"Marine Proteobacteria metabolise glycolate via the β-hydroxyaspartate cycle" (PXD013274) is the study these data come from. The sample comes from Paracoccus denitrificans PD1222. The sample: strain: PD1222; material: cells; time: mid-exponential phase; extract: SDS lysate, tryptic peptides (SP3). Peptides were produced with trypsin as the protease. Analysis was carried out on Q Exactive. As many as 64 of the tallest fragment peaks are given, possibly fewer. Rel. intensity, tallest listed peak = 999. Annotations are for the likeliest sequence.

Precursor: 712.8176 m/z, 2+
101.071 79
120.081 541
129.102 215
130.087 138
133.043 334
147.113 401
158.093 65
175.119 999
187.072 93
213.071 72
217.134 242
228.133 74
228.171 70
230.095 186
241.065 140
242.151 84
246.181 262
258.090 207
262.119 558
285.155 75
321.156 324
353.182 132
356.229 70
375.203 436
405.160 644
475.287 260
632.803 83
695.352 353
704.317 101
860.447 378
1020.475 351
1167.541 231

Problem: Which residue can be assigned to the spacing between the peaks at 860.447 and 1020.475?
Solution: With a residue mass of 160.031, cysteine (C) with carbamidomethylation matches the gap of 160.028.

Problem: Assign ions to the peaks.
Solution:
147.113 → y1 +K
246.181 → y2 +V
475.287 → y4 +TQ
860.447 → y8
1020.475 → y9 +C(cam)
1167.541 → y10 +F
632.803 → y11²⁺ +P
258.090 → b2 +C(cam)P
405.160 → b3 +F
129.102 → y1-H2O
130.087 → y1-NH3
228.171 → y2-H2O
356.229 → y3-H2O
133.043 → a1
230.095 → a2
228.133 → internal-QV
101.071 → imm. Q
120.081 → imm. F

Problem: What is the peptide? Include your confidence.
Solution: C(cam)PFC(cam)GNVDTQVK
Confidence: almost certain, 99%

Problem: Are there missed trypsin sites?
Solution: No.